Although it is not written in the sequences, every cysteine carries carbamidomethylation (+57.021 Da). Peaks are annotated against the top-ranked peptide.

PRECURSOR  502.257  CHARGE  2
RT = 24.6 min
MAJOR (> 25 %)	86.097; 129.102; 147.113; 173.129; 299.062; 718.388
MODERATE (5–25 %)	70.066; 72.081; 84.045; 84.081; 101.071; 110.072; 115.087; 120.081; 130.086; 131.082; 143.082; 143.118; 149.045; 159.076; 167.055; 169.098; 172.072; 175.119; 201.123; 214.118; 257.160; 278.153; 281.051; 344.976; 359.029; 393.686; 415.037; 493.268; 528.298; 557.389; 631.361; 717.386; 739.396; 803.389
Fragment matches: 147.113 is y1, 278.153 is y2, 528.298 is y4, 803.389 is y6, 201.123 is b2, 129.102 is y1-H2O, 130.086 is y1-NH3, 739.396 is y6-CH4SO, 393.686 is y6-NH3 2+, 173.129 is a2, 84.045 is immonium Q-NH3, 84.081 is immonium K-NH3, 86.097 is immonium L/I, 101.071 is immonium Q, 110.072 is immonium H
Suggested sequence: SIQM(+15.99)HIMK
Estimated confidence: 99%
Molecular formula: C42H74N12O12S2 | Calculated monoisotopic mass: 1002.4991 Da | Intensity explained: 52% | Cleavages seen: 4 of 7 | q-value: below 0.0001 | Source protein: CS domain-containing protein (Esi_0301_0005, D8LKN6) | Residues: 72-79 | Species: Ectocarpus siliculosus | Precursor neutral mass: 1002.499 Da

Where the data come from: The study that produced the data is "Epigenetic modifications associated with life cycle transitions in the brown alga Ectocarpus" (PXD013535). Species sampled: Ectocarpus siliculosus. Sample details: strain: Ec32; material: histones from isolated nuclei; extract: acid-extracted histones, SDS-PAGE gel band, protease digest. The digest was prepared with trypsin. Setup: Q Exactive HF-X, HCD.